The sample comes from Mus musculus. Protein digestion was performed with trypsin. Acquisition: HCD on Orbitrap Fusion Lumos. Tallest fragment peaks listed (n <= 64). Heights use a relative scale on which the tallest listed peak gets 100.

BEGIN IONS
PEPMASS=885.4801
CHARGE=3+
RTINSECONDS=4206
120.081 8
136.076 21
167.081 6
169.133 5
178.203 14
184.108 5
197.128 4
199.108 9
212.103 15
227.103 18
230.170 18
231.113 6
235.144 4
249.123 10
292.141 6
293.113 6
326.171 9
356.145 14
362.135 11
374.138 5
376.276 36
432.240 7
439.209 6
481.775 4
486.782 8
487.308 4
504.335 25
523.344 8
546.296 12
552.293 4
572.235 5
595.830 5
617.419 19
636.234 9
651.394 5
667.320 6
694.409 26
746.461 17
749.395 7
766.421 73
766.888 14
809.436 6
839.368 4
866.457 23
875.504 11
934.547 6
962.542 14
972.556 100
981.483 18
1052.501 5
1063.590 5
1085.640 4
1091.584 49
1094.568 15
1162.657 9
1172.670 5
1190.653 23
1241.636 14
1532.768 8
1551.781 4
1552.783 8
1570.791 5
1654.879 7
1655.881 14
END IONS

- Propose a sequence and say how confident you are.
  1. RLGPGGLDPVEVYESLPEELQK[+229.1629]	high

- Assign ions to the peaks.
  immonium Y 136.076, internal PV-CO 169.133, internal PV 197.128, internal PE-CO 199.108, internal GPG 212.103, internal PE 227.103, cleaved tag 230.170, internal YE 293.113, internal LDP 326.171, internal PEE 356.145, y1 376.276, b9²⁺ 432.240, b10²⁺ 481.775, y6²⁺ 486.782, y2-NH3 487.308, y2 504.335, b11²⁺ 546.296, b12²⁺ 595.830, y3 617.419, b7 651.394, y4 746.461, b8-NH3 749.395, b8 766.421, y5 875.504, a10 934.547, b10 962.542, y6 972.556, a11 1063.590, y7 1085.640, b11 1091.584, a12 1162.657, y8 1172.670, b12 1190.653, b15-H2O 1551.781, b15-H2O M+1 1552.783